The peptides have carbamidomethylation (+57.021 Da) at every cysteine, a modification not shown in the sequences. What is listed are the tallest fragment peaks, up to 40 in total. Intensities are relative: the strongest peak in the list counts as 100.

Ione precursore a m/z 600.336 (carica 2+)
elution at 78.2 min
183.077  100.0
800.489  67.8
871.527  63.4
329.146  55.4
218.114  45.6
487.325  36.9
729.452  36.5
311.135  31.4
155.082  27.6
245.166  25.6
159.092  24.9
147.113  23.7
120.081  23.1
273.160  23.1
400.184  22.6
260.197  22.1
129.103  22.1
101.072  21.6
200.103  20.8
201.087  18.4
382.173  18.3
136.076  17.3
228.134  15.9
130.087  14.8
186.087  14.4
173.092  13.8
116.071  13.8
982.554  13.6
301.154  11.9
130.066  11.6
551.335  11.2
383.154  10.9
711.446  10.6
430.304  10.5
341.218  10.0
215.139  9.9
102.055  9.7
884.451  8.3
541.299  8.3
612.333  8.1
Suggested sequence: (+42.01)-TGQAAELGGLLK (prob. 80%)
Fragment ions: {"101.07": "immonium Q", "102.06": "immonium E", "116.07": "a1", "129.10": "y1-18", "130.09": "y1-17", "147.11": "y1", "173.09": "a2", "183.08": "b2-18", "186.09": "internal GQ", "200.10": "internal QA", "201.09": "b2", "228.13": "internal LGG", "260.20": "y2", "301.15": "a3", "311.14": "b3-18", "329.15": "b3", "341.22": "internal LGGL", "382.17": "b4-18", "383.15": "b4-17", "400.18": "b4", "430.30": "y4", "487.33": "y5", "711.45": "y7-18", "729.45": "y7", "800.49": "y8", "871.53": "y9", "982.55": "y10-17"}

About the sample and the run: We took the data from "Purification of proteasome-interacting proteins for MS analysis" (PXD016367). The sample was obtained from Homo sapiens. Recorded for this sample: strain: HCT116; material: cells; genotype: PSMD6-EGFP-3xFLAG knock-in (homozygous); treatment: formaldehyde cross-linking 0.2%; extract: anti-FLAG pull-down, FLAG peptide elution. The protease used was trypsin. Fragment spectra were generated by HCD and measured on Q Exactive.